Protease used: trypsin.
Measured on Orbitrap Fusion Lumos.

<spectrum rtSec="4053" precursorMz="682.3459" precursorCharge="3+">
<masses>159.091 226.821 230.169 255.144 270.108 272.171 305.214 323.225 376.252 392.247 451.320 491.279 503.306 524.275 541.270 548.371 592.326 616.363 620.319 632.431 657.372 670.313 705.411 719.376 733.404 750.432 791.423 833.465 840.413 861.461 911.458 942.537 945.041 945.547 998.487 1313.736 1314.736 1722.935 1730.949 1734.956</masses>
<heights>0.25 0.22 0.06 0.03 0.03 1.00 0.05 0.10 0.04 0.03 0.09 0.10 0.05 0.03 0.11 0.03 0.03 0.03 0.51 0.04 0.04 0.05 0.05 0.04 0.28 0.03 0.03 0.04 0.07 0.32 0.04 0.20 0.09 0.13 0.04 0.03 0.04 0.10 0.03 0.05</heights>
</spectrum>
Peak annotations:
* 272.17 = y2 +PR
* 541.27 = y5 +PGD
* 670.31 = y6 +E
* 840.41 = y8 +GI
* 911.46 = y9 +A
* 998.49 = y10 +S
* 376.25 = b1 +[TMTpro]-A
* 491.28 = b2 +D
* 620.32 = b3 +Q[Deamidated]
* 733.40 = b4 +I
* 861.46 = b5 +Q
* 255.14 = y2-NH3
* 592.33 = a3
* 705.41 = a4
* 833.47 = a5
* 270.11 = int(PGD)
* 159.09 = imm. W
* 305.21 = cleaved tag
Peptide call: [TMTpro]-ADQ[Deamidated]IQWSAGIEPGDPR (0.99)
Modified residues: a TMTpro tag on the N-terminus and deamidation on Q3; Elemental formula: C83[13C]7H138N22[15N]2O30; Error: -1.3 ppm; Cleavages seen: 11 of 15; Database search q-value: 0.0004; Residues the ladder does not order: G9-I10, P12-D14, P15-R16